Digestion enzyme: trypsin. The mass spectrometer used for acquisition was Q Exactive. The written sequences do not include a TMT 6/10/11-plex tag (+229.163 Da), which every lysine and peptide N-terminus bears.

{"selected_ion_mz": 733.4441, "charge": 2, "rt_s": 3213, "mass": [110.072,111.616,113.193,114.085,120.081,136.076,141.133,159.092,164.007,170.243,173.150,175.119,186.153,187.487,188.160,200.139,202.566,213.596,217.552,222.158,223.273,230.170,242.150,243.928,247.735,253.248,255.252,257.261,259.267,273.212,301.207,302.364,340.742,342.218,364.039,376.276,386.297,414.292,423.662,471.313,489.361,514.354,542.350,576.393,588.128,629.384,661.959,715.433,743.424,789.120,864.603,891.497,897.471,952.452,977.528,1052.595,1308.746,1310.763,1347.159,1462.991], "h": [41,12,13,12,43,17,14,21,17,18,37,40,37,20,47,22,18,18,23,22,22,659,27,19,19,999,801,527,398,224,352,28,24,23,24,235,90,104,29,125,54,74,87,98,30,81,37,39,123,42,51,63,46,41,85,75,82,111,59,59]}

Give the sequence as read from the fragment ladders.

The precursor is at m/z 733.4441, its charge is 2+, and its neutral mass is 1464.874 Da.

Reading from the C-terminal end, the y series starts at water plus a proton (19.018):
y1 376.276: +357.258 = K(+229.16)
y2 489.361: +113.085 = L/I
y3 576.393: +87.032 = S
y 1052.595: +476.202 = an unread stretch
Final y -> MH+: 413.29 = a gap (could be A + L/I, after taking off the terminal +229.16, in either order)

Beginning at a proton (1.007), read the b ions from the N-terminus:
b1 301.207: +300.200 = A with the terminal +229.16
b2 414.292: +113.085 = L/I
b3 471.313: +57.021 = G
b4 542.350: +71.037 = A
b5 629.384: +87.034 = S
b6 743.424: +114.040 = N
b8 977.528: +234.104 = a gap (could be A + Y, or F + S, or H + P, in either order)
End of the b ladder to MH+ - H2O: 470.34 = a gap (could be K(+229.16) + L/I, in either order)

From b 743.424, y 576.393 and the neutral mass: 147.07 = F

With a calculated mass of 1464.871 Da, AIGASNFSIK is the matched peptide. The masses do not tell L from I, so that choice is not read from the ladders.

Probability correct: 0.99
Peak annotations: 120.081 -> F immonium, 230.170 -> whole tag, 242.150 -> int. IGA, 273.212 -> a1+, 301.207 -> b1+, 376.276 -> y1+, 386.297 -> a2+, 414.292 -> b2+, 471.313 -> b3+, 489.361 -> y2+, 514.354 -> a4+, 542.350 -> b4+, 576.393 -> y3+, 629.384 -> b5+, 715.433 -> a6+, 743.424 -> b6+, 977.528 -> b8+, 1052.595 -> y8+